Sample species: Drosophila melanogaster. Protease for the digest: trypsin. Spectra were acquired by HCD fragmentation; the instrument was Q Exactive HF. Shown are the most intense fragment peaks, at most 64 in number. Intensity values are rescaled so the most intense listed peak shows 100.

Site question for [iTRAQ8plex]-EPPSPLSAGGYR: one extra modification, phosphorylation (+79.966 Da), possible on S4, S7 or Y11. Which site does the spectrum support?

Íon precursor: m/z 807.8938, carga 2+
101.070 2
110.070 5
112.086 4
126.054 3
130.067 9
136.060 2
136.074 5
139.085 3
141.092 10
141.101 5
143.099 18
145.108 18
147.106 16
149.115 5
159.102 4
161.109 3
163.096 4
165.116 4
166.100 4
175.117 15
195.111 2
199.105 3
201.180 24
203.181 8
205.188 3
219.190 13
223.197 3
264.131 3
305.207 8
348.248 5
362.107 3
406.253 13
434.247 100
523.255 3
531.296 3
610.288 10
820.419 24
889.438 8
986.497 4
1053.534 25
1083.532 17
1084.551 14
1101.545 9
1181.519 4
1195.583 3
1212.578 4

The modification must be on S4, not on S7, to fit y6 at 610.288 and y8 at 820.419. The ion evidence from y5 at 523.255, y6 at 610.288 and y8 at 820.419 matches a modified S4 and not a modification on Y11. Site = S4; peptide = [iTRAQ8plex]-EPPS[Phospho]PLSAGGYR.

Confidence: very high
Annotation: 112.086 [Imm-R-17], 136.074 [Imm-Y], 175.117 [y1], 195.111 [int PP], 305.207 [intact tag], 362.107 [int PPS[Phospho]], 406.253 [a1], 434.247 [b1], 523.255 [y5], 531.296 [b2], 610.288 [y6], 820.419 [y8], 889.438 [y9-98], 986.497 [y10-98], 1181.519 [y11]